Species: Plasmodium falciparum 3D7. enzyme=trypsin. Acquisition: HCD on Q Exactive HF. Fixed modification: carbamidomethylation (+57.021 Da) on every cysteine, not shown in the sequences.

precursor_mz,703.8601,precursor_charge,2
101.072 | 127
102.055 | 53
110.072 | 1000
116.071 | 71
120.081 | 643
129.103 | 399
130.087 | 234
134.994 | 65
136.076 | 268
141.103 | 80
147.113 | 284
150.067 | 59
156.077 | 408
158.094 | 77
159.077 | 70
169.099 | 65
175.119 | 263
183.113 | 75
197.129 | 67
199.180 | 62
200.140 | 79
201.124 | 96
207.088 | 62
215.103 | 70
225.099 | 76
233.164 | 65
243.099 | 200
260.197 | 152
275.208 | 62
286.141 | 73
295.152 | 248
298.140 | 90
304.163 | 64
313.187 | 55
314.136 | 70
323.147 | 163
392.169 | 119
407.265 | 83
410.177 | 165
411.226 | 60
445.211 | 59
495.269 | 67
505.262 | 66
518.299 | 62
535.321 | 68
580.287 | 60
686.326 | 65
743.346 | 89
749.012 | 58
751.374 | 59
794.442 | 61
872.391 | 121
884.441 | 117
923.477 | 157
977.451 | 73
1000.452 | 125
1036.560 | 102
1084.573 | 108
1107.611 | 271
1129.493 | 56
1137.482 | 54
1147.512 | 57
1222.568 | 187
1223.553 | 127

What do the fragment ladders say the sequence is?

For the precursor at m/z 703.8601 in charge state 2+, the neutral mass is 1405.706 Da.

y ladder as read from the C-terminus, with water plus a proton (19.018) as the base:
y1 147.113: +128.095 = K
y2 260.197: +113.084 = L/I
y3 407.265: +147.068 = F
y4 535.321: +128.056 = Q
y ion 884.441: +349.120 = an unassigned stretch
y ion 1084.573: +200.132 = a gap, perhaps L/I + S, or T + V
From the end of the y ladder to the whole peptide (MH+): 322.14 = an unassigned stretch

Beginning at a proton (1.007), read the b ions from the N-terminus:
b ion 323.147: +322.140 = an unassigned stretch
b ion 410.177: +87.030 = S
b ion 580.287: +170.110 = a gap, perhaps A + V, or G + L/I
b ion 743.346: +163.059 = Y
b ion 872.391: +129.045 = E
b ion 1000.452: +128.061 = Q
b ion 1147.512: +147.060 = F
From the last b ion to the whole peptide (MH+ - H2O): 241.19 = a gap, perhaps K + L/I

Joining the ladders at b 410.177 and y 884.441: 113.10 = L/I
Joining the ladders at b 580.287 and y 884.441: 57.01 = G

The steps fix [322.140 Da]SLGYEQFLK, where a mass stands for residues that they leave open. L is written for L/I.

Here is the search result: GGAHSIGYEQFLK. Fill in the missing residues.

- GGAH: calculated 322.139, observed 322.140
Whole peptide: calculated 1405.699 Da, measured 1405.706.

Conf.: 99%
What each peak is:
ion	m/z
immonium Q	101.072
immonium E	102.055
immonium H	110.072
immonium F	120.081
y1-18	129.103
y1-17	130.087
immonium Y	136.076
y1	147.113
a3	158.094
internal SI-18	183.113
internal SI	201.124
internal HS-18	207.088
internal HS	225.099
y2	260.197
a4	295.152
b4	323.147
b5-18	392.169
y3	407.265
b5	410.177
y4-17	518.299
y4	535.321
b7	580.287
b8	743.346
b9	872.391
y7	884.441
b10	1000.452
y9	1084.573
b11-18	1129.493
b11	1147.512